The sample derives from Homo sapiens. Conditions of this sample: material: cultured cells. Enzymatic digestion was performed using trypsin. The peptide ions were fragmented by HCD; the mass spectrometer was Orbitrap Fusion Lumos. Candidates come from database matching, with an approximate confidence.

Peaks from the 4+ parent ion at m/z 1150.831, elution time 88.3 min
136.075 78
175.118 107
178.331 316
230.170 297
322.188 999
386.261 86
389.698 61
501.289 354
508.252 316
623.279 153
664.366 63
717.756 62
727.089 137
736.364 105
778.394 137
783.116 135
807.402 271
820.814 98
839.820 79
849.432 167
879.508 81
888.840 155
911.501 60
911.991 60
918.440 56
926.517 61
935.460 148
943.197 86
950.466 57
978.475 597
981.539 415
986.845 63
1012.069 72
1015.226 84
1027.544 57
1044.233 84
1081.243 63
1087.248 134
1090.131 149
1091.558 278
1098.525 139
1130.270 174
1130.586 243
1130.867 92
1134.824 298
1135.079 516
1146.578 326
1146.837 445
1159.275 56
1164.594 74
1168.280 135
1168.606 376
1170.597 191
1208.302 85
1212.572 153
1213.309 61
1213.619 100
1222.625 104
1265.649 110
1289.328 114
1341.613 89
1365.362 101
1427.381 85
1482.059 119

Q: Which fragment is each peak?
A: 175.12 -> y1, 322.19 -> y2, 508.25 -> y4, 623.28 -> y5, 736.36 -> y6, 807.40 -> y7, 935.46 -> y8, 1098.53 -> y9, 1212.57 -> y10, 1341.61 -> y11, 1170.60 -> y26(3+), 1208.30 -> y27(3+), 386.26 -> b2, 501.29 -> b3, 778.39 -> b5, 849.43 -> b6, 978.48 -> b7, 1091.56 -> b8, 911.50 -> b12(2+), 1090.13 -> b13(2+), 727.09 -> b13(3+), 783.12 -> b15(3+), 820.81 -> b16(3+), 839.82 -> b17(3+), 888.84 -> b18(3+), 943.20 -> b19(3+), 981.54 -> b20(3+), 1015.23 -> b21(3+), 1044.23 -> b22(3+), 1087.25 -> b23(3+), 1130.27 -> b24(3+), 1168.28 -> b25(3+), 1222.63 -> b26(3+), 918.44 -> y8-NH3, 1146.58 -> prec-NH3(4+), 136.08 -> immonium Y, 230.17 -> intact tag, 1146.84 -> prec-NH3(4+) iso1, 1168.61 -> b25(3+) iso1

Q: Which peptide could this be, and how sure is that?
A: (tmt)-GVDYNAEIPFEK(tmt)K(tmt)PALGFYDTSEENYQALDADFR (very strong, 99%)